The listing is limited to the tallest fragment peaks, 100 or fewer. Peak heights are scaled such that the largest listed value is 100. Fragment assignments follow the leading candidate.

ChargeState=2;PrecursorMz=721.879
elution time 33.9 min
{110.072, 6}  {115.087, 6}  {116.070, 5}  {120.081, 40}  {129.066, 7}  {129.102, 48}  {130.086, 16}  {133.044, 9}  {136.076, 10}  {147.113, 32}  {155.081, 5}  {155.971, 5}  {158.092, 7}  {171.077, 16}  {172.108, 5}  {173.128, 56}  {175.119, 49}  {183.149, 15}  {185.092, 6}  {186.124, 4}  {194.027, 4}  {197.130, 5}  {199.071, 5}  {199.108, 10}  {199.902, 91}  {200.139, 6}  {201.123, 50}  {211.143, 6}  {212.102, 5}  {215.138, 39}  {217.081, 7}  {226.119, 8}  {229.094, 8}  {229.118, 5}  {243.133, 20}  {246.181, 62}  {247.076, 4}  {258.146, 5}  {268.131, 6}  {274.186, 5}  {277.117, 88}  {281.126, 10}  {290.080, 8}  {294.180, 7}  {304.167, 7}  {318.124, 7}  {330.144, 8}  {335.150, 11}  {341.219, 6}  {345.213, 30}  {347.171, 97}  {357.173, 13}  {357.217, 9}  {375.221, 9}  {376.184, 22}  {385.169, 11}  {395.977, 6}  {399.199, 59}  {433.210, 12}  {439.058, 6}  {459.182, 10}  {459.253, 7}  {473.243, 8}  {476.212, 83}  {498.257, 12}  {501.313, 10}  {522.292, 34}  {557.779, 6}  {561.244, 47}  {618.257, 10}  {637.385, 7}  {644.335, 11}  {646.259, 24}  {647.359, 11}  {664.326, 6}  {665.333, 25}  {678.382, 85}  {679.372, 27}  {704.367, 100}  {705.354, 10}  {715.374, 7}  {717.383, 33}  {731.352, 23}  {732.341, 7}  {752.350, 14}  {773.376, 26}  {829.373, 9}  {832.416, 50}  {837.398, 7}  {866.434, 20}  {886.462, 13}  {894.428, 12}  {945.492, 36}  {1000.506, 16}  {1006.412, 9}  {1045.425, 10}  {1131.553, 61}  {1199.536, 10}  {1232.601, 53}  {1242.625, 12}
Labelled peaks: y1-H2O (129.102) | y1-NH3 (130.086) | y1 (147.113) | a2 (173.128) | b2 (201.123) | y3 (345.213) | y4 (459.253) | y6 (644.335) | y7 (773.376) | y8 (886.462) | y9 (1000.506) | y11 (1242.625)
ID: TVIENIENANPTK
Confidence: very likely, 90%
Modified residues: none
Share of listed intensity explained: 15%
Backbone bonds with an ion: 8 of 12
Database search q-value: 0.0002

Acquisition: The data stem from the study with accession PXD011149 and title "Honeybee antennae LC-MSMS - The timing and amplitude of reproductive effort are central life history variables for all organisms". The analysed material came from Apis mellifera. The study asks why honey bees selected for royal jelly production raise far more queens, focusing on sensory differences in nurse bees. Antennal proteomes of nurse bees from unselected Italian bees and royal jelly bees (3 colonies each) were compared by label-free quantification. Digest: trypsin. The data come from Q Exactive.